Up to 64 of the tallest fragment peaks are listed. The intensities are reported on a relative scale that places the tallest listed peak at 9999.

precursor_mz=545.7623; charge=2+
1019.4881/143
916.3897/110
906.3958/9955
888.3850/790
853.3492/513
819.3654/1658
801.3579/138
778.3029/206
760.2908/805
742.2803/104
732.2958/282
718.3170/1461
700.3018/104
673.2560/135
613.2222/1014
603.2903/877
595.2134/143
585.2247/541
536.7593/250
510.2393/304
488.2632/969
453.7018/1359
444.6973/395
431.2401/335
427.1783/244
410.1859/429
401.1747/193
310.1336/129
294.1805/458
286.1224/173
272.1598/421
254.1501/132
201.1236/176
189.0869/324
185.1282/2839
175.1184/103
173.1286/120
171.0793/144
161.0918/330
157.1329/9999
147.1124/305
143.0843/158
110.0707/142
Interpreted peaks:
H immonium	110.0707
y1+	147.1124
a2+	157.1329
internal ST-CO	161.0918
internal IS-CO	173.1286
b2+	185.1282
internal ST	189.0869
internal IS	201.1236
b3-H2O+	254.1501
b3+	272.1598
y2+	294.1805
y7-H2O++	401.1747
y7++	410.1859
y3+	431.2401
y8-H2O++	444.6973
y8++	453.7018
y4+	488.2632
y9++	510.2393
precursor-H2O++	536.7593
y5+	603.2903
y6-H2O+	700.3018
y6+	718.3170
y7-H2O+	801.3579
y7+	819.3654
y8-H2O+	888.3850
y8+	906.3958
y9+	1019.4881
Ranking:
  AISTDDGHFK (high, 99%)
Elemental formula: C47H71N13O17
Calculated mass: 1089.5091 Da
Precursor mass error: +0.9 ppm
Bonds covered: 9 of 9
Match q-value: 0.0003
Protein match: Salivary lipocalin (HPBE_LOCUS12872, A0A183FWN8)
Taxon: Heligmosomoides polygyrus
Neutral mass: 1089.510 Da
Residues the ladder does not order: none

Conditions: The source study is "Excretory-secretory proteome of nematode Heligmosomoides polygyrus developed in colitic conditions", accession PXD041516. The sample material stems from Heligmosomoides polygyrus bakeri. Sample details: material: excretory-secretory products; time: L4 stage (6 days post infection). Digestion enzyme: trypsin. Acquisition instrument: LTQ Orbitrap Elite.